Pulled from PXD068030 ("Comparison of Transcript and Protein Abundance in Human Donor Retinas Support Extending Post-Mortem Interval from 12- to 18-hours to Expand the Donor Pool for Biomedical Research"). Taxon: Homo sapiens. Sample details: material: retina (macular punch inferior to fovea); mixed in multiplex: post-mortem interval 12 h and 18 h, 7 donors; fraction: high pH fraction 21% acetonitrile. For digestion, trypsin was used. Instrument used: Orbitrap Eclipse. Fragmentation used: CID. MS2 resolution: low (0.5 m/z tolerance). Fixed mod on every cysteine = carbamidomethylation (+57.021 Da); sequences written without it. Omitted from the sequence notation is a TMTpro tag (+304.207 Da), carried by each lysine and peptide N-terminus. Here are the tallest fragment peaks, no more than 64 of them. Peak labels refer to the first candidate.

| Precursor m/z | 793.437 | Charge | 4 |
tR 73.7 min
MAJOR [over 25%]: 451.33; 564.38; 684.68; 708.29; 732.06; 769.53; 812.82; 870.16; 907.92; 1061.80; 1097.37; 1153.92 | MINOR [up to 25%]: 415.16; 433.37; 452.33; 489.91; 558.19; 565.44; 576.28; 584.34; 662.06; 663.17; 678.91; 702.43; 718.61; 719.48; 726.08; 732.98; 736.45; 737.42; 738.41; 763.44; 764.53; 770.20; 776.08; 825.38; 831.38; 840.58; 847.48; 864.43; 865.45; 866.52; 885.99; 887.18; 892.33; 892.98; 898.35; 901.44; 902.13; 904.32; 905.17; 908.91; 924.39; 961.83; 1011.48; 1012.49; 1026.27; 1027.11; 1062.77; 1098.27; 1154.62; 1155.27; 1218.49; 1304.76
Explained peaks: 451.33 is y1, 564.38 is y2, 736.45 is y4, 865.45 is y5, 489.91 is y6++, 662.06 is b6++, 718.61 is b7++, 776.08 is b8++, 961.83 is b11++, 1026.27 is b12++, 1061.80 is b13++, 1097.37 is b14++, 1153.92 is b15++, 847.48 is y5-H2O, 452.33 is y1 13C, 565.44 is y2 13C, 737.42 is y4 13C, 866.52 is y5 13C
Putative IDs: {"VDKIEELDQENEAALEN(deam)GIK": "good"}
Modified residues: deamidation on N17
Molecular formula: C119[13C]21H231N27[15N]6O48
Calculated mass: 3169.7176 Da
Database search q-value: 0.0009
Protein: Matrin-3 (MATR3, P43243)
Location: 717-736
Organism: Homo sapiens